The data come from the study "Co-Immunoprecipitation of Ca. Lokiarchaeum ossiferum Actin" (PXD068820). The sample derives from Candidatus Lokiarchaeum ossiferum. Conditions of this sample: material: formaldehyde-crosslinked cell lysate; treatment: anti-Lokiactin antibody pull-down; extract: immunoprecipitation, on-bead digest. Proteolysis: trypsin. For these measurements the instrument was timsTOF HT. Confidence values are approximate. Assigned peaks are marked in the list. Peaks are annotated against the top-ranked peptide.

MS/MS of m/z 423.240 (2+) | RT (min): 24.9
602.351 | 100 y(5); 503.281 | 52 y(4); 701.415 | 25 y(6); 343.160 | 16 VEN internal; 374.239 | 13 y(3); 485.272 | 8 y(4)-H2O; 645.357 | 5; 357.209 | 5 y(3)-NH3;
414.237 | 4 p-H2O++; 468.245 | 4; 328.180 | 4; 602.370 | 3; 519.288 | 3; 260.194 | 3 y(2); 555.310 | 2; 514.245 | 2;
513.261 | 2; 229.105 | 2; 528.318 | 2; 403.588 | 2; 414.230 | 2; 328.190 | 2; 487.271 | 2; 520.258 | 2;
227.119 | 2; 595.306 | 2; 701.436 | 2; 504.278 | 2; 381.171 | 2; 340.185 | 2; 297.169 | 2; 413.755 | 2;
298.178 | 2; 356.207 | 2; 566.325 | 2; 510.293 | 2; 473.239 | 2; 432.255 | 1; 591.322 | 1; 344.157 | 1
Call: GSVVENLK (confidence 99%)
PTMs: none
Calculated monoisotopic mass: 844.4654 Da
Matched intensity: 78%
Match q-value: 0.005
Taxon: Candidatus Lokiarchaeum
Order not shown by the fragments: G1-S2, L7-K8